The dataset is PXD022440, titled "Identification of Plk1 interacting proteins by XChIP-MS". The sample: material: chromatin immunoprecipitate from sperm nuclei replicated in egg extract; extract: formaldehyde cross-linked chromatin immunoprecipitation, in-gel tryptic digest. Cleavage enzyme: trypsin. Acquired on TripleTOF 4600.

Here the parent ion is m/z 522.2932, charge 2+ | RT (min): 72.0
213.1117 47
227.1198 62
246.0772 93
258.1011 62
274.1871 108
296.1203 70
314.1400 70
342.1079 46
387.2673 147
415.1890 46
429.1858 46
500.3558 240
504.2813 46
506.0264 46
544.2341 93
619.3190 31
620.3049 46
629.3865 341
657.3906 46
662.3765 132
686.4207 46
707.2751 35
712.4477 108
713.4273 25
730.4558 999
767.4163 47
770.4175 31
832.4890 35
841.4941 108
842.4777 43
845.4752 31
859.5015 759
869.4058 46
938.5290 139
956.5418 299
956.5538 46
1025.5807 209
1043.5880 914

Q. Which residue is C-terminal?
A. Arginine, symbol R.

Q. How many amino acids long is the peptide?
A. 9 residues.

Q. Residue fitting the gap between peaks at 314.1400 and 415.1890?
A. A residue mass of 101.0477, that of threonine (T), matches the observed gap of 101.0490.

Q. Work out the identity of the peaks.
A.
| m/z | ion |
|---|---|
| 274.1871 | y(2) |
| 387.2673 | y(3) |
| 500.3558 | y(4) |
| 629.3865 | y(5) |
| 730.4558 | y(6) |
| 859.5015 | y(7) |
| 956.5418 | y(8) |
| 314.1400 | b(3) |
| 415.1890 | b(4) |
| 544.2341 | b(5) |
| 712.4477 | y(6)-H2O |
| 713.4273 | y(6)-NH3 |
| 841.4941 | y(7)-H2O |
| 842.4777 | y(7)-NH3 |
| 938.5290 | y(8)-H2O |
| 296.1203 | b(3)-H2O |

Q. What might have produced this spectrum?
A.
- SPETELLVR 99%

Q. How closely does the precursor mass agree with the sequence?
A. Using the theoretical m/z of 522.2902, one obtains an error of +5.7 ppm.